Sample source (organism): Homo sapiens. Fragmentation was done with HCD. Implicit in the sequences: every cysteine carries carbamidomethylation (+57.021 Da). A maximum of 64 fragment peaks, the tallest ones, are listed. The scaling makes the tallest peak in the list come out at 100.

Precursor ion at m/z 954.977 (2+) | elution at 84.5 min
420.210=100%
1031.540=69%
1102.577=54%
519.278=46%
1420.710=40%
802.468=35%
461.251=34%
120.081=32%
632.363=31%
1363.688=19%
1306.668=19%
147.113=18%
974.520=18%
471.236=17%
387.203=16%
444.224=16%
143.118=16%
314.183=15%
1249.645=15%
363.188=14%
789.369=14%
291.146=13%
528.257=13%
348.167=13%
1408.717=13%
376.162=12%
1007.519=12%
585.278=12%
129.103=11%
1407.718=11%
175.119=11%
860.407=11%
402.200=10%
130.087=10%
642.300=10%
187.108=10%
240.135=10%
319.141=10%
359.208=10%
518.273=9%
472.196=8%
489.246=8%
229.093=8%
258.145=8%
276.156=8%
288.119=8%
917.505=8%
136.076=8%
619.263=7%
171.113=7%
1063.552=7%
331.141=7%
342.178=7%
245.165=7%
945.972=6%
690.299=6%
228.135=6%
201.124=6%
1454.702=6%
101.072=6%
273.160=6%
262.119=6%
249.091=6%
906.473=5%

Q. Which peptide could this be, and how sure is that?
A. (carb)-LGAGFGGGFAGGDGLLVGSEK
How sure: high
Other contenders: n/a

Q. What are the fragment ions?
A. 120.081 Imm-F, 129.103 a1, 130.087 y1-NH3, 143.118 GL-CO internal, 147.113 y1, 171.113 GL internal, 258.145 y2-H2O, 262.119 GFG internal, 276.156 y2, 314.183 a4, 319.141 GFGG internal, 342.178 b4, 363.188 y3, 402.200 y4-H2O, 420.210 y4, 461.251 a5, 471.236 b5-H2O, 489.246 b5, 519.278 y5, 528.257 b6-H2O, 585.278 b7-H2O, 632.363 y6, 642.300 b8-H2O, 789.369 b9-H2O, 802.468 y8, 860.407 b10-H2O, 945.972 precursor-H2O++, 974.520 y10, 1031.540 y11, 1102.577 y12, 1249.645 y13, 1306.668 y14, 1363.688 y15, 1420.710 y16

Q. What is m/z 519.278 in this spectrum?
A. The peak at m/z 519.278 belongs to y5, i.e. the last 5 residues (VGSEK), charge 1+.